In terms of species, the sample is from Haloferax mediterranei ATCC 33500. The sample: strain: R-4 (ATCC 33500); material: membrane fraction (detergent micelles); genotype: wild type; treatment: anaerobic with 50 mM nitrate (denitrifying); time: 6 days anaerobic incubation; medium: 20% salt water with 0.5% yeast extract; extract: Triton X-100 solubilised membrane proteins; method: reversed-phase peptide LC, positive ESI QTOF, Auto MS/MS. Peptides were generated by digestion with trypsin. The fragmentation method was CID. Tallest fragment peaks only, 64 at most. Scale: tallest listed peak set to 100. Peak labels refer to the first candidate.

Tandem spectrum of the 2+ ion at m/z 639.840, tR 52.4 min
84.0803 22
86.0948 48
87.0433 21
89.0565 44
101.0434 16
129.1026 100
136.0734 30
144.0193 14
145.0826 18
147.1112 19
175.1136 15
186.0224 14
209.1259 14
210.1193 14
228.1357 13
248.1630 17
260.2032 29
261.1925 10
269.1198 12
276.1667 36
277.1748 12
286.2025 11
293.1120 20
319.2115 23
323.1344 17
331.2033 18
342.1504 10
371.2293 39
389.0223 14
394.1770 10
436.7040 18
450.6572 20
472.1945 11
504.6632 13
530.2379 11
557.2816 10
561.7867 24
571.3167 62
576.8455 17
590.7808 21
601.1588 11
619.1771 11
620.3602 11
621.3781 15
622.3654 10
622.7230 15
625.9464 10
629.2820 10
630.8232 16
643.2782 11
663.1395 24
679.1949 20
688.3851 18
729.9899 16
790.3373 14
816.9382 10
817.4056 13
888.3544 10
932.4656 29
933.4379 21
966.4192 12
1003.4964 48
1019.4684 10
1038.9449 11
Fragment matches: 84.0803 immonium K-NH3, 86.0948 immonium L/I, 129.1026 y1-H2O, 147.1112 y1, 276.1667 b2, 319.2115 a3, 371.2293 y3-H2O, 436.7040 b8-H2O(2+), 630.8232 precursor-H2O(2+), 688.3851 y6, 932.4656 y8, 1003.4964 y9, 1019.4684 b9
Peptide candidates:
1) FKADELADEIK | high, 90%
Modified residues: none | Molecular formula: C57H91N13O20 | Calculated monoisotopic mass: 1277.6503 Da | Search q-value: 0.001 | Protein: 2-oxoglutarate synthase subunit KorA (korA, I3R2X3) | Residues: 566-576 | Taxon: Haloferax mediterranei | Stretches of unproven order: F1-K2, D4-E5, L6-E9